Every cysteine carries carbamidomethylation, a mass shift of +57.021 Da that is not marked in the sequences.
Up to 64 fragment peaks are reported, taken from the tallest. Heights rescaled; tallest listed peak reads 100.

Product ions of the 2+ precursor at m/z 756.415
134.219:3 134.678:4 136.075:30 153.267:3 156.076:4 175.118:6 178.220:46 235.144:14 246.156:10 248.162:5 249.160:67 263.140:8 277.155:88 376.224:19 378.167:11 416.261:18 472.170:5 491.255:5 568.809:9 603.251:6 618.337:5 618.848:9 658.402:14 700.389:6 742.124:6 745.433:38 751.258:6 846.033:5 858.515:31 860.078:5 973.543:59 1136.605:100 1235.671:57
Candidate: LYVYDLSK(+114.04)GLAR
Confidence: 0.99
Competing matches: -
Matched intensity: 83% | Cleavages seen: 9 of 11 | Protein's organism: Homo sapiens | Precursor neutral mass: 1510.815 Da | Order taken from the database: L1-Y2, G9-L10
Interpreted peaks: 175.118 y1+, 246.156 y2+, 416.261 y4+, 658.402 y5+, 745.433 y6+, 858.515 y7+, 973.543 y8+, 1136.605 y9+, 568.809 y9++, 1235.671 y10+, 618.337 y10++, 277.155 b2+, 376.224 b3+, 249.160 a2+, 235.144 int. YV-CO, 263.140 int. YV, 378.167 int. VYD, 136.075 Y immonium

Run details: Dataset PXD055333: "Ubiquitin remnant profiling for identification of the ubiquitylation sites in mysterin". The sample comes from Homo sapiens. Recorded for this sample: strain: HEK293T; material: cells; genotype: mysterin RING finger mutant (H4014N) overexpression; extract: K-ε-GG ubiquitin remnant peptide enrichment. The proteins underwent trypsin digestion. Acquisition: HCD on Orbitrap Fusion Lumos.